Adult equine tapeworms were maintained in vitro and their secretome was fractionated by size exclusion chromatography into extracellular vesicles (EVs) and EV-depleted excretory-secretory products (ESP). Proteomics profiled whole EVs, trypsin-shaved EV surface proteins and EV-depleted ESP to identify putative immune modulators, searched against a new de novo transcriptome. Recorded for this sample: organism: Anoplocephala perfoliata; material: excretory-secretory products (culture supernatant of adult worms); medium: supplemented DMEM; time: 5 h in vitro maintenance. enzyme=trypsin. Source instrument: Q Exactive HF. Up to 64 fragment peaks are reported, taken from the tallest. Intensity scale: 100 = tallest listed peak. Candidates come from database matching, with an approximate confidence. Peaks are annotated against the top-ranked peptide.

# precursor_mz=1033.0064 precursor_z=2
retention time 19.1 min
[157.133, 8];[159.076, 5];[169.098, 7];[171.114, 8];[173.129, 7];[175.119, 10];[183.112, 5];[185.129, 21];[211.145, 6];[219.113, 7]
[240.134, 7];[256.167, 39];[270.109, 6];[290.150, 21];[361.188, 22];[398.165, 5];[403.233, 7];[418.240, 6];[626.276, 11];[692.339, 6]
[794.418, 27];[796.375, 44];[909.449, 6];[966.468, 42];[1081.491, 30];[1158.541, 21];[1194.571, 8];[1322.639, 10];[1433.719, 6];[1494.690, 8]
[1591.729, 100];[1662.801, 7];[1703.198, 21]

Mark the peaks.
y_1 +R (175.119), y_4 +AAT (418.240), y_7 +YVN (794.418), y_8 +D (909.449), y_9 +G (966.468), y_10 +D (1081.491), y_11 +L (1194.571), y_12 +Q (1322.639), y_14 +GD (1494.690), y_15 +P (1591.729), y_15^2 (796.375), y_16 +A (1662.801), b_2 +AI (185.129), b_3 +A (256.167), b_4 +F (403.233), a_2 (157.133), internal AP (169.098), internal AF (219.113), internal PGD (270.109), internal AFA (290.150), internal PGDQLD (626.276)

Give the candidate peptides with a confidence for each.
AIAFAPGDQLDGDYVNAATR
Estimated confidence: 99%

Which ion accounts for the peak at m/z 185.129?
m/z 185.129 is labelled b_2, which refers to the first 2 residues (AI), charge 1+.